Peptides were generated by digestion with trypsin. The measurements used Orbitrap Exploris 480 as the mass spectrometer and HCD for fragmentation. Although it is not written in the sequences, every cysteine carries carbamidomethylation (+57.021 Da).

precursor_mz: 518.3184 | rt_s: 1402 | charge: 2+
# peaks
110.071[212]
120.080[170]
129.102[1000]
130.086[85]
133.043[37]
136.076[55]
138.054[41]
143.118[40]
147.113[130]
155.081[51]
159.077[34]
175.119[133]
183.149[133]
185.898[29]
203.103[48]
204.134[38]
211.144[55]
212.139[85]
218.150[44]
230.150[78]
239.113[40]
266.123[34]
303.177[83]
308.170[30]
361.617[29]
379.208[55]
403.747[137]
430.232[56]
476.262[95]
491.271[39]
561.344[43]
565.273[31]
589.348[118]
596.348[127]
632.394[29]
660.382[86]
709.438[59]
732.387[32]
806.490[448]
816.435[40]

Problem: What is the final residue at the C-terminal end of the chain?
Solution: Lysine, written K.

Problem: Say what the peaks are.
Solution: {"147.113": "y1 +K", "218.150": "y2 +A", "596.348": "y6", "709.438": "y7 +L", "806.490": "y8 +P", "403.747": "y8(2+)", "230.150": "b2 +TK", "129.102": "y1-H2O", "130.086": "y1-NH3", "212.139": "b2-H2O", "266.123": "internal AGH", "308.170": "internal GHL", "379.208": "internal LAGH", "476.262": "internal PLAGH", "589.348": "internal PLAGHL", "110.071": "immonium H"}

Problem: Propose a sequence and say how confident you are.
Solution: TKPLAGHLAK
Estimated confidence: confident

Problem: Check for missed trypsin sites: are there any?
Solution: Zero missed sites.

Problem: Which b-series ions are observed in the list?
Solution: b2.

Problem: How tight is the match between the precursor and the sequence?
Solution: From the calculated m/z, 518.3191, an error of -1.4 ppm follows.